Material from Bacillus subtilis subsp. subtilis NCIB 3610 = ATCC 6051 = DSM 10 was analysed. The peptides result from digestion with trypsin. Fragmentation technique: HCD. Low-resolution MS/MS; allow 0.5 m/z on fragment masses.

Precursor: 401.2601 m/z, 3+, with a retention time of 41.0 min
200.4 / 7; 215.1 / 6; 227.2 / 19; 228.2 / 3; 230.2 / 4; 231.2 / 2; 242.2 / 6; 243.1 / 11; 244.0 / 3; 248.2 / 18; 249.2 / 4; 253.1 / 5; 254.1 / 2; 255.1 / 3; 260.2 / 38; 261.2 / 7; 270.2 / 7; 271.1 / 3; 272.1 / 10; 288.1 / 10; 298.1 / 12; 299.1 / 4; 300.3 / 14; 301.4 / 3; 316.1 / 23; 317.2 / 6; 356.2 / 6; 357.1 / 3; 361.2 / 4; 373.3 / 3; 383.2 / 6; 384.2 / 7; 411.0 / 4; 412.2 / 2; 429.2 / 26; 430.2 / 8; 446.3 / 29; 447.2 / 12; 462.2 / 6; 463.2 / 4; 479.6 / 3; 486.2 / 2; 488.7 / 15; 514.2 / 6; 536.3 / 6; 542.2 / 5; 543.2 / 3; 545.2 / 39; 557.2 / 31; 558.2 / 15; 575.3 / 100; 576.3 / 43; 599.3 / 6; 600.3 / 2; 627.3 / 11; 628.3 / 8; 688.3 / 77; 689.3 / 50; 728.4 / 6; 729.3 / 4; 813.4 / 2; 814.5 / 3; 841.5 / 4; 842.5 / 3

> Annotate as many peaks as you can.
* 248.2 = y2
* 361.2 = y3
* 575.3 = y5
* 288.1 = y5++
* 488.7 = y8++
* 545.2 = y9++
* 227.2 = b2
* 383.2 = b3
* 627.3 = b5
* 841.5 = b7
* 576.3 = y5 13C

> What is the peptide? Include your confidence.
IIRPFLTITK
Assignment confidence: 99%

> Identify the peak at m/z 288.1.
For m/z 288.1, the assignment is y5++: the last 5 residues (LTITK), charge 2+.

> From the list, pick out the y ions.
y2, y3, y5, y8 and y9.

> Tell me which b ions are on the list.
b2, b3, b5 and b7.

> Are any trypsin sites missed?
Missed sites: 0.